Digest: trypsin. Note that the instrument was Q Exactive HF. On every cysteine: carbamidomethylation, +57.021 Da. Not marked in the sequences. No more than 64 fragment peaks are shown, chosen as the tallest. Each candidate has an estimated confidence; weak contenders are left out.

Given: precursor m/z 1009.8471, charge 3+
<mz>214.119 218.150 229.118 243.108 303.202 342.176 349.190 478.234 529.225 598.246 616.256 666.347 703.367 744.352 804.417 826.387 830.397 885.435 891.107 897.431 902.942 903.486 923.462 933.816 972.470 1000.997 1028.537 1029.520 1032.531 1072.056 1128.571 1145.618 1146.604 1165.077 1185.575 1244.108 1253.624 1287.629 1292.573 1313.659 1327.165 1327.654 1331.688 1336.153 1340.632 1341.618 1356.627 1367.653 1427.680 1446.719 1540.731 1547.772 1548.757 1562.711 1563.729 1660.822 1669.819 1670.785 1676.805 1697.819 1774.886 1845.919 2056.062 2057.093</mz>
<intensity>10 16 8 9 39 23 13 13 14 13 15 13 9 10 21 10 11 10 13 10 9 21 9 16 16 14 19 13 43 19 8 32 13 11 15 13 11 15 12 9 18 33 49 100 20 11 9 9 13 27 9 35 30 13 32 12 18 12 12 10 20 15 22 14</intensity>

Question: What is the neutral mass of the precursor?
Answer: 3026.519 Da. Working: subtract the proton mass 1.00728 from the m/z, then multiply by 3.

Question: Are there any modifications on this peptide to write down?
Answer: No modifications to list.

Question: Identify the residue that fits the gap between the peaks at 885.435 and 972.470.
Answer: A gap of 87.035 fits serine (S), residue mass 87.032.

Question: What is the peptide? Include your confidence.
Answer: DIKPSGTGESPLANLTDWLEVTREDGVK
P(correct): 0.99

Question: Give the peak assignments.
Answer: b2 = 229.12; y3 = 303.20; internal-PSGTGE = 529.23; y11^2 = 666.35; y6 = 703.37; y7 = 804.42; b9 = 885.44; y25^3 = 891.11; y8 = 903.49; y16^2 = 923.46; b10 = 972.47; y18^2 = 1028.54; y9 = 1032.53; y19^2 = 1072.06; y10-17 = 1128.57; y10 = 1145.62; y21^2 = 1165.08; y23^2 = 1244.11; b13 = 1253.62; y24^2 = 1287.63; y11-18 = 1313.66; y25-18^2 = 1327.17; y25-17^2 = 1327.65; y11 = 1331.69; y25^2 = 1336.15; b14 = 1367.65; y12 = 1446.72; y13 = 1547.77; y14 = 1660.82; y15 = 1774.89; y16 = 1845.92; y18 = 2056.06